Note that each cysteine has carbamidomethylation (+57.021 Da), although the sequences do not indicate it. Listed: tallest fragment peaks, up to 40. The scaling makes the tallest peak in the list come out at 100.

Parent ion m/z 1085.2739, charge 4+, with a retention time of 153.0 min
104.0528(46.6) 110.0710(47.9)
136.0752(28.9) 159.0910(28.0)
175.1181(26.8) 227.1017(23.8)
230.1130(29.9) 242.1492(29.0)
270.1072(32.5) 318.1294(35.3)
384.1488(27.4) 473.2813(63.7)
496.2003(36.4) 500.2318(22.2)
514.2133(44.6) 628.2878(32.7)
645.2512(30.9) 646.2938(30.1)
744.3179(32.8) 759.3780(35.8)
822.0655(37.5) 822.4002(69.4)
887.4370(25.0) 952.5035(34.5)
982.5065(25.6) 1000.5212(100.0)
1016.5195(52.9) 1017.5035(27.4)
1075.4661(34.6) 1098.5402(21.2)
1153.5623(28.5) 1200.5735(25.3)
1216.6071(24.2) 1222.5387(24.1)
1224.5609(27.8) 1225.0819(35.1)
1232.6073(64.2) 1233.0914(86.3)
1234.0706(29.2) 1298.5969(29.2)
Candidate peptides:
1. TTDVTGAIQLPEGTEMVMPGDNVEMNVELIHPIAM(ox)DQGLR 0.90
Modified residues: oxidation on M35; Chemical formula: C183H301N49O64S4; Mass error: -0.5 ppm; Share of listed intensity explained: 65%; Bond coverage: 10 of 39; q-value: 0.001; Precursor neutral mass: 4337.066 Da; Stretches of unproven order: T1-D3, V4-A7, P11-M18, P19-I30, P32-D36, Q37-L39
Peak identities:
104.0528(46.6)(imm M) 110.0710(47.9)(imm H)
136.0752(28.9)(?) 159.0910(28.0)(?)
175.1181(26.8)(y1) 227.1017(23.8)(int. PE)
230.1130(29.9)(int. TGA) 242.1492(29.0)(int. IQ)
270.1072(32.5)(int. PGD) 318.1294(35.3)(b3)
384.1488(27.4)(int. PGDN) 473.2813(63.7)(y4)
496.2003(36.4)(?) 500.2318(22.2)(b5-H2O)
514.2133(44.6)(int. PEGTE) 628.2878(32.7)(b7-H2O)
645.2512(30.9)(int. PEGTEM) 646.2938(30.1)(b7)
744.3179(32.8)(?) 759.3780(35.8)(b8)
822.0655(37.5)(y22^3) 822.4002(69.4)(y22^3 13C)
887.4370(25.0)(b9) 952.5035(34.5)(?)
982.5065(25.6)(b10-H2O) 1000.5212(100.0)(b10)
1016.5195(52.9)(y9) 1017.5035(27.4)(?)
1075.4661(34.6)(?) 1098.5402(21.2)(?)
1153.5623(28.5)(y10) 1200.5735(25.3)(?)
1216.6071(24.2)(?) 1222.5387(24.1)(?)
1224.5609(27.8)(?) 1225.0819(35.1)(?)
1232.6073(64.2)(y22^2) 1233.0914(86.3)(?)
1234.0706(29.2)(?) 1298.5969(29.2)(?)

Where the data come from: Protein digestion was performed with trypsin. The instrument was Q Exactive, and the fragmentation method was HCD.